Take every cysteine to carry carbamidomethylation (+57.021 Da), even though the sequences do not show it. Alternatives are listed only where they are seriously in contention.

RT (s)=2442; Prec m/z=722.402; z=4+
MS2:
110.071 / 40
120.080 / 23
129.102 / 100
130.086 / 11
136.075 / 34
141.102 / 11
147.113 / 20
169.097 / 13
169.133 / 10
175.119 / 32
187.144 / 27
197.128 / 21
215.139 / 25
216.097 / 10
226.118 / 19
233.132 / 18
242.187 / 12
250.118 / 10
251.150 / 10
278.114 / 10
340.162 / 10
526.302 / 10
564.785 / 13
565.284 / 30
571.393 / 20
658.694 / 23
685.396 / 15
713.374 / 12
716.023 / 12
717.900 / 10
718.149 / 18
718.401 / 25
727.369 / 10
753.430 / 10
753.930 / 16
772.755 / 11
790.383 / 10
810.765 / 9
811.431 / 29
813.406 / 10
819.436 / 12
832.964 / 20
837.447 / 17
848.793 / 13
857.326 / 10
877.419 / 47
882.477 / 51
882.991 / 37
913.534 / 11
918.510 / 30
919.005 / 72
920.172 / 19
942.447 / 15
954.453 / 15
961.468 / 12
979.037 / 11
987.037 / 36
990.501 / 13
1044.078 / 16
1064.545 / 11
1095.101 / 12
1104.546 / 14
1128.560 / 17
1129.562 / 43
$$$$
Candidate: KLTLDGATIHATSAHGLEN(deam)RIDGLIIR
ID confidence: 80%
Alternatives: something else (20%)
Identified fragments: y1 +R 175.119, y5 571.393, y12 2+ 685.396, y13 2+ +H 753.930, y15 2+ +SA 832.964, y17 2+ +AT 919.005, y18 3+ +H 658.694, y19 2+ +I 1044.078, y22 3+ +GAT 772.755, y24 3+ +LD 848.793, y25 3+ +T 882.477, y26 3+ +L 920.172, b2 +KL 242.187, b9 913.534, precursor-H2O 4+ 717.900, precursor-NH3 4+ 718.149, imm. H 110.071, precursor-NH3 4+ iso1 718.401

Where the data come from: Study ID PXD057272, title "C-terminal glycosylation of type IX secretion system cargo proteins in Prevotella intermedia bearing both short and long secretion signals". Sample origin: Prevotella intermedia ATCC 25611 = DSM 20706. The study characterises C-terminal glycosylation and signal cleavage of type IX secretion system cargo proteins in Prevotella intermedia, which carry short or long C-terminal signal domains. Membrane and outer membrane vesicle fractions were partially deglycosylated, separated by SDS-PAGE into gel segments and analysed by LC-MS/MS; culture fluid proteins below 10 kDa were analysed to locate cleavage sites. Recorded for this sample: strain: ATCC 25611; medium: brain-heart infusion and tryptic soy broth with hemin, vitamin K and cysteine; time: 24 h growth. Proteins were subjected to digestion with trypsin. The peptides were measured on Orbitrap Fusion Lumos.